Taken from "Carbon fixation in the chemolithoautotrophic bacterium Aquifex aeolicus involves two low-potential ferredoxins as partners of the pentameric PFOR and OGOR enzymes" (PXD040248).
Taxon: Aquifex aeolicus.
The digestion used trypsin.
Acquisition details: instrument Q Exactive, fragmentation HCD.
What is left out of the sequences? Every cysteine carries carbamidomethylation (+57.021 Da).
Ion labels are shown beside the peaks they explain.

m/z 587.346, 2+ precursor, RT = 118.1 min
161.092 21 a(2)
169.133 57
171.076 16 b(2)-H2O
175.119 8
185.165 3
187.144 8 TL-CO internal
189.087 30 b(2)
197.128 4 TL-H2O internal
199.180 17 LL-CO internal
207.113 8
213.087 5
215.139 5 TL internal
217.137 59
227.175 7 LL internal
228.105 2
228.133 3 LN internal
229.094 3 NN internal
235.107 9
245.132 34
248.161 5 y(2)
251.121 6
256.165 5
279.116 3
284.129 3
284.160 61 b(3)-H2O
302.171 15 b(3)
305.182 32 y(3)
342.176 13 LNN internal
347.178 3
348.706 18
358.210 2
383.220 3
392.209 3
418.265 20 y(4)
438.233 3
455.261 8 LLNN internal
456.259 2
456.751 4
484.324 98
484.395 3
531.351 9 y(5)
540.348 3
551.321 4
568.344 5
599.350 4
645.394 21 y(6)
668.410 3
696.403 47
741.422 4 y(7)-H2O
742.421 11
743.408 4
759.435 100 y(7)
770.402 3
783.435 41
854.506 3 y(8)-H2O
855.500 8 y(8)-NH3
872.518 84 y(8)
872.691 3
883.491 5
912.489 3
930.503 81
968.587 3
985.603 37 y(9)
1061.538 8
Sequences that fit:
- STLLNNLLGTK [confident, 99%]
Mods: none
Molecular formula: C51H92N14O17
Share of listed intensity explained: 48%
Backbone bonds with an ion: 8 of 10
Measured neutral mass: 1172.677 Da
Residues the ladder does not order: S1-T2, T10-K11
Looks chimeric with: LMFSPDPLVR (2+, m/z 587.82): 175.12 y(1) | 245.13 b(2) | 484.32 y(4) | 599.35 y(5) | 696.40 y(6) | 783.44 y(7) | 930.50 y(8) | 1061.54 y(9)